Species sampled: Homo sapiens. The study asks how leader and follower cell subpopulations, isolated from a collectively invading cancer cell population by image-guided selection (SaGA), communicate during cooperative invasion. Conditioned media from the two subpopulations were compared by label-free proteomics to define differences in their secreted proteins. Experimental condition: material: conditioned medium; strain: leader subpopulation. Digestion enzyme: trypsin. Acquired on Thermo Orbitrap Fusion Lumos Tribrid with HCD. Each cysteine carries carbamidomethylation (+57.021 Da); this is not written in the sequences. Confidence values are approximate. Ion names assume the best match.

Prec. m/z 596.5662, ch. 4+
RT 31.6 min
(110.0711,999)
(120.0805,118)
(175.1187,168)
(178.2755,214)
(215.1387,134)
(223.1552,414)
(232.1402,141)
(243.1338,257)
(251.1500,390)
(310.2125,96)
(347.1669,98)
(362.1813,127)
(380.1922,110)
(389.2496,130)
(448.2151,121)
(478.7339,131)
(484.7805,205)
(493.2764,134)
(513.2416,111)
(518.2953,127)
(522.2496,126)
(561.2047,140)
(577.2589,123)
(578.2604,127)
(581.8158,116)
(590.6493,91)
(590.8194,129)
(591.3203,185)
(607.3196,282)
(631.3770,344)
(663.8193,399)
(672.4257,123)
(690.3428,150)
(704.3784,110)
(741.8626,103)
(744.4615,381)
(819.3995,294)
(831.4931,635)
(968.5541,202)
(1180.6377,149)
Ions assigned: y6 (672.4257); b11^2+ (663.8193); b13^2+ (741.8626)
Sequences that fit:
* VSRPEELREDDVGTGAGLLEIK, 0.55
* something unlisted, 0.45
Neutral mass: 2382.236 Da